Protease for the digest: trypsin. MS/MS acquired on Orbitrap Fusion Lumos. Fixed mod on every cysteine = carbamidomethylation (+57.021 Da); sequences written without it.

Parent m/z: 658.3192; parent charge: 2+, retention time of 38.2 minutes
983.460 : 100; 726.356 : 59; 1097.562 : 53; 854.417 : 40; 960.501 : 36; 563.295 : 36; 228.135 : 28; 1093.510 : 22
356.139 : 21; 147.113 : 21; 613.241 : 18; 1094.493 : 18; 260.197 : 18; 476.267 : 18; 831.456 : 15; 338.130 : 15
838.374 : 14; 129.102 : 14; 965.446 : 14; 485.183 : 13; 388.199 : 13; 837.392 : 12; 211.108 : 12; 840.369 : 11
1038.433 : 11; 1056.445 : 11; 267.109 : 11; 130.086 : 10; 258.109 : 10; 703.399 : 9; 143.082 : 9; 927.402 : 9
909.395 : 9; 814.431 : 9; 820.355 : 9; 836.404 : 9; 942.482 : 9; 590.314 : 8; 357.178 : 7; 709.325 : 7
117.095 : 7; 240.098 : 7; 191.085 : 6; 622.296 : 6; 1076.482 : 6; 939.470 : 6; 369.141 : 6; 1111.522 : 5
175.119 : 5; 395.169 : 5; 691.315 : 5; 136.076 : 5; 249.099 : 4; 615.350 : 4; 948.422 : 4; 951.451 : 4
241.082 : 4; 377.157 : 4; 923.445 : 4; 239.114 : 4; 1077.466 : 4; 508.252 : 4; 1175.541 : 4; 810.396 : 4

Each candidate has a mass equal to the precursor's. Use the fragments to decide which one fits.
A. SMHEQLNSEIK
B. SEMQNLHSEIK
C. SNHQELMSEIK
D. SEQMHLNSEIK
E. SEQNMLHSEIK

Candidate A. Matched b and y fragment ions: 13 for A, 6 for B, 7 for C, 9 for D and 6 for E.

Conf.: 0.99
Identified fragments: 129.102 is y1-H2O, 130.086 is y1-NH3, 147.113 is y1, 191.085 is a2, 260.197 is y2, 338.130 is b3-H2O, 356.139 is b3, 377.157 is internal-HEQ-H2O, 395.169 is internal-HEQ, 485.183 is b4, 508.252 is internal-HEQL, 590.314 is y5, 613.241 is b5, 703.399 is y6, 814.431 is y7-NH3, 831.456 is y7, 840.369 is b7, 909.395 is b8-H2O, 927.402 is b8, 942.482 is y8-H2O, 960.501 is y8, 1038.433 is b9-H2O, 1056.445 is b9, 1097.562 is y9